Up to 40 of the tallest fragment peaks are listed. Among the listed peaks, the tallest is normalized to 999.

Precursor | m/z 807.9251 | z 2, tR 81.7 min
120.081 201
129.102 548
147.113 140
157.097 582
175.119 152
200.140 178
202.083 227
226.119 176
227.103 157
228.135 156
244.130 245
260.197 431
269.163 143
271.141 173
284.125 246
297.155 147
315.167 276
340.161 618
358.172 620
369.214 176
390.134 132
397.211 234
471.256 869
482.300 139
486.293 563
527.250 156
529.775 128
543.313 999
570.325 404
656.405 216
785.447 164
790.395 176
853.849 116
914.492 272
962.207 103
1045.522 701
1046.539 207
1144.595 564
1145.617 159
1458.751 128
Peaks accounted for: 147.113 y1; 260.197 y2; 486.293 y4; 543.313 y5; 656.405 y6; 785.447 y7; 914.492 y8; 1045.522 y9; 1144.595 y10; 1458.751 y13; 157.097 b1; 244.130 b2; 358.172 b3; 471.256 b4; 570.325 b5; 226.119 b2-H2O; 340.161 b3-H2O; 129.102 a1; 200.140 int. NL-CO; 202.083 int. SN; 227.103 int. PE; 228.135 int. NL; 284.125 int. GPE; 297.155 int. SNL-H2O; 315.167 int. SNL; 390.134 int. MEE; 397.211 int. ELGP
Proposed sequence: (carb)-LSNLVMEELGPELK (confident)
Formula: C70H119N17O24S
Monoisotopic mass: 1613.8335 Da
Mass error: +1.4 ppm
Organism: Homo sapiens

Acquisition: In terms of species, the sample is from Homo sapiens. For these spectra the fragmentation method was HCD.